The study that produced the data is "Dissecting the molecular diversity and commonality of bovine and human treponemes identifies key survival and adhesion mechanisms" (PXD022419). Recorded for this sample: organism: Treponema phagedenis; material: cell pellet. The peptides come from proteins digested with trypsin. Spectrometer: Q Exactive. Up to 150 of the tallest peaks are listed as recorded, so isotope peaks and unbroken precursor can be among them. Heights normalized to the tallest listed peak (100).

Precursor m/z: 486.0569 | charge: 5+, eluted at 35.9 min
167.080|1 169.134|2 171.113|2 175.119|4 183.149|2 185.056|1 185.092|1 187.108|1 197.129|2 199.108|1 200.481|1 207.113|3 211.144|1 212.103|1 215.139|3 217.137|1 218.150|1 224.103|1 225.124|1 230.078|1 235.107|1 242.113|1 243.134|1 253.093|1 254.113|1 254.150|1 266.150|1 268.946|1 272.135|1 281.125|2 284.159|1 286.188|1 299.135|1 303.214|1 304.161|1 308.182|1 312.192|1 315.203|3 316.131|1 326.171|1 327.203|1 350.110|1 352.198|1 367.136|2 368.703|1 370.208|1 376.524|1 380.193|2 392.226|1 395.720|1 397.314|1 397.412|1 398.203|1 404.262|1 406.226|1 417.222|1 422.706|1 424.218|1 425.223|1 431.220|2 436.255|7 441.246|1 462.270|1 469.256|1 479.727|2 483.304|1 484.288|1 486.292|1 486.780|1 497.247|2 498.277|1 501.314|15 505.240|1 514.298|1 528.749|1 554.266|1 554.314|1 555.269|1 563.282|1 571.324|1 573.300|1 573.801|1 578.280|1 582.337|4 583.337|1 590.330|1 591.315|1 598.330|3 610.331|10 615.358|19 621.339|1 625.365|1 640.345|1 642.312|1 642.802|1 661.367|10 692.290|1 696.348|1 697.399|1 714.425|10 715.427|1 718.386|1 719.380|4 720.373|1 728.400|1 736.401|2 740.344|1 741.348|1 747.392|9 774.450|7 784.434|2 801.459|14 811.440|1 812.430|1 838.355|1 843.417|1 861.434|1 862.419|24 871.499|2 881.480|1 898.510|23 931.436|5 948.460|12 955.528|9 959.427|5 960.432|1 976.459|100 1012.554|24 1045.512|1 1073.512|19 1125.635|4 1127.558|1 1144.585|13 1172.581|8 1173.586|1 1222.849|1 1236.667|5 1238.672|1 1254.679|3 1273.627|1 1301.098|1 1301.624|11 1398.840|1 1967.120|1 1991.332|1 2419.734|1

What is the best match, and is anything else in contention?
- DRGPALHDNPVELGGPSVNPTKR | 0.98

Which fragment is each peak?
* 175.12 = y1
* 303.21 = y2
* 404.26 = y3
* 501.31 = y4
* 615.36 = y5
* 308.18 = y5²⁺
* 714.43 = y6
* 801.46 = y7
* 898.51 = y8
* 955.53 = y9
* 1012.55 = y10
* 1125.64 = y11
* 1254.68 = y12
* 272.14 = b2
* 497.25 = b5
* 610.33 = b6
* 747.39 = b7
* 862.42 = b8
* 976.46 = b9
* 1073.51 = b10
* 1172.58 = b11
* 1301.62 = b12
* 286.19 = y2-NH3
* 483.30 = y4-H2O
* 484.29 = y4-NH3
* 598.33 = y5-NH3
* 697.40 = y6-NH3
* 784.43 = y7-NH3
* 392.23 = y7-H2O²⁺
* 881.48 = y8-NH3
* 441.25 = y8-NH3²⁺
* 554.31 = y11-H2O²⁺
* 1236.67 = y12-H2O
* 422.71 = b8-H2O²⁺
* 959.43 = b9-NH3
* 479.73 = b9-H2O²⁺
* 528.75 = b10-NH3²⁺
* 578.28 = b11-NH3²⁺
* 642.31 = b12-H2O²⁺
* 642.80 = b12-NH3²⁺
* 582.34 = a6
* 948.46 = a9
* 1045.51 = a10
* 1144.59 = a11
* 1273.63 = a12
* 167.08 = int. PS-H2O
* 169.13 = int. PV-CO
* 171.11 = int. LG
* 185.09 = int. PS
* 187.11 = int. SV
* 197.13 = int. PV
* 212.10 = int. NP
* 215.14 = int. EL-CO
* 224.10 = int. GPS-H2O
* 225.12 = int. EL-H2O
* 230.08 = int. DN
* 242.11 = int. GPS
* 243.13 = int. EL
* 253.09 = int. HD
* 266.15 = int. PSV-H2O
* 284.16 = int. PSV
* 299.14 = int. GGPS
* 326.17 = int. PVE
* 327.20 = int. PTK
* 367.14 = int. HDN
* 398.20 = int. PSVN
* 583.34 = a6 M+1
* 715.43 = y6 M+1
* 960.43 = b9-NH3 M+1
* 1173.59 = b11 M+1
Apparently also in the isolation window: TPIAQFPAK, charge 2, m/z 486.78; its peaks: b2 199.11, y2 218.15, b3 312.19, y3 315.20, y4 462.27, y5 590.33, y6 661.37, y7 774.45, y8 871.50